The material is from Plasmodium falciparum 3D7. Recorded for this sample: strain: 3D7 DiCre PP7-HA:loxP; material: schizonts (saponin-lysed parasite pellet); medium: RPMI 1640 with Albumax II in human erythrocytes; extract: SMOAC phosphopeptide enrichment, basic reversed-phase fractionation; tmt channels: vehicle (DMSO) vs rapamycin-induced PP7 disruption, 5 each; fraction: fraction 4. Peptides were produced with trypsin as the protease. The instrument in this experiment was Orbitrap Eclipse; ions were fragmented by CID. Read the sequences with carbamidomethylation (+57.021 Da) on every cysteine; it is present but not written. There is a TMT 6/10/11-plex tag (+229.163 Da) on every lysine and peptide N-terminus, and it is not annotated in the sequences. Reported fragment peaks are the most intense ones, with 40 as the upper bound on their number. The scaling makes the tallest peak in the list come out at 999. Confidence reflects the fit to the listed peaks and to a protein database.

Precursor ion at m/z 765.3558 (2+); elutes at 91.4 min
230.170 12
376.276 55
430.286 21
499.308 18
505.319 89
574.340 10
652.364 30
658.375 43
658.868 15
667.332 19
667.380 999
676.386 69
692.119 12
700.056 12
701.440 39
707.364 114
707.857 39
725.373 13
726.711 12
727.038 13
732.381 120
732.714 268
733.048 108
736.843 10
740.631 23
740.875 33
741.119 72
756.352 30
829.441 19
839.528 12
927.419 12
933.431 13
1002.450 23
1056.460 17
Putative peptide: SIS(ph)FNS(ph)EK
Probability: 0.90
Lower-ranked matches: nothing close
Modifications: phosphorylation on S3 and phosphorylation on S6
Theoretical neutral mass: 1528.6981 Da
Matched intensity: 13%
Bond coverage: 4 of 7
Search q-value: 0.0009
Protein match: Serine/arginine-rich splicing factor 12 (PF3D7_0503300, Q8I468)
Protein's organism: Plasmodium falciparum
Measured neutral mass: 1528.697 Da
Fragment ions: 505.32 = y2, 376.28 = y1, 756.35 = precursor-18^2+, 1002.45 = y6-98, 430.29 = b2, 499.31 = b3-98, 1056.46 = b7-98, 933.43 = y5, 230.17 = whole tag, 927.42 = b6-98, 574.34 = y3-98